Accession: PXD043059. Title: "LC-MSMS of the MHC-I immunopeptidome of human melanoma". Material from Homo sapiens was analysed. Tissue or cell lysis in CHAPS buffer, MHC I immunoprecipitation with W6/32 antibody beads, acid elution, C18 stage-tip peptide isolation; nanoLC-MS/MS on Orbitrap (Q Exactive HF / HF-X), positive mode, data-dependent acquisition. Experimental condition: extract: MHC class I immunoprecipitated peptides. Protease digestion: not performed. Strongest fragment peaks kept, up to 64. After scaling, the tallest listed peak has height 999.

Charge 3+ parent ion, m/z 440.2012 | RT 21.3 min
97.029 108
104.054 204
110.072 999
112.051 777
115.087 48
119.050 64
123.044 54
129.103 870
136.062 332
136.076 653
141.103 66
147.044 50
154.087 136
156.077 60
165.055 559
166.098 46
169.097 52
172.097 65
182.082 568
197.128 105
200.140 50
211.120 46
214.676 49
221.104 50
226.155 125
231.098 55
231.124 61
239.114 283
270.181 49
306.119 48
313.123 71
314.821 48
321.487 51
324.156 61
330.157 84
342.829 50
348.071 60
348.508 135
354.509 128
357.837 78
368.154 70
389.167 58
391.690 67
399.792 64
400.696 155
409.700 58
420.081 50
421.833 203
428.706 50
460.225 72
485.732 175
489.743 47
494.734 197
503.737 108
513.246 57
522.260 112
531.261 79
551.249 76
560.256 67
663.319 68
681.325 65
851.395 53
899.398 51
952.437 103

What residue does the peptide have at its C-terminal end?
Tyrosine, i.e. Y.

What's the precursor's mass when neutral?
M = (m/z − 1.00728) × 3 = 1317.582 Da.

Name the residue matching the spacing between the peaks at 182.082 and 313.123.
The separation is 131.041, consistent with methionine (M) at residue mass 131.040.

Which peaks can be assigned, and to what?
110.072 (imm H), 136.076 (imm Y), 182.082 (y1+), 239.114 (b2+), 104.054 (imm M), 494.734 (b10-H2O++), 400.696 (b8-H2O++), 503.737 (b10++), 460.225 (b9++), 313.123 (y2+), 368.154 (b3+), 663.319 (b7-H2O+), 560.256 (b11-H2O++), 681.325 (b7+), 409.700 (b8++), 221.104 (b2-H2O+), 211.120 (a2+)

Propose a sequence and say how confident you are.
HTEAGGKHTSMY
Probability: 99%
Not ruled out: none

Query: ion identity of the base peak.
m/z 110.072 is identified as imm H, representing the immonium ion of histidine.